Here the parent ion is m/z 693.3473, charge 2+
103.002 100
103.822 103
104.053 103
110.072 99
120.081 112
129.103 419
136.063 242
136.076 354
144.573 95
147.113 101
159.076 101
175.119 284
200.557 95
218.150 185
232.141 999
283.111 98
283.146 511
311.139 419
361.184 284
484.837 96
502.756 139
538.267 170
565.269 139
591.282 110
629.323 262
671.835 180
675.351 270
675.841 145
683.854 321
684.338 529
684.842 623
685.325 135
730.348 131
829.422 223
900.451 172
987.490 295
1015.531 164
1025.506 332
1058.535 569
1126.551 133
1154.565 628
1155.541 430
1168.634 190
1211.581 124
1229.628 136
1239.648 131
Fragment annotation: 120.081 = imm F | 136.076 = imm Y | 159.076 = int. AS | 175.119 = y1 | 232.141 = y2 | 283.146 = a2 | 311.139 = b2 | 361.184 = y3 | 502.756 = y9 2+ | 591.282 = y5 | 684.338 = parent-H2O 2+ | 684.842 = parent-NH3 2+ | 730.348 = y6-NH3 | 829.422 = y7-NH3 | 900.451 = y8-NH3 | 987.490 = y9-NH3 | 1025.506 = b9 | 1058.535 = y10-NH3 | 1126.551 = a10 | 1154.565 = b10 | 1211.581 = b11
Suggested sequence: YFASAVRTEEGR
Conf.: 99%
Mods: none
Formula: C60H92N18O20
Calculated monoisotopic mass: 1384.6735 Da
Matched intensity: 62%
Cleavages seen: 6 of 11
Residues the ladder does not order: Y1-F2, S4-R7, T8-E9

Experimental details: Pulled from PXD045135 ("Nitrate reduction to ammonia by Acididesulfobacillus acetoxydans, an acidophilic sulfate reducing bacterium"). Species: Acididesulfobacillus acetoxydans. Recorded for this sample: strain: DSM 29876; material: cells; medium: anoxic basal medium with glycerol and yeast extract; time: mid-exponential phase; treatment: nitrate as electron acceptor (20 mM nitrate). Digestion protease: trypsin. The spectra come from Orbitrap Exploris 480, and fragmentation was by HCD.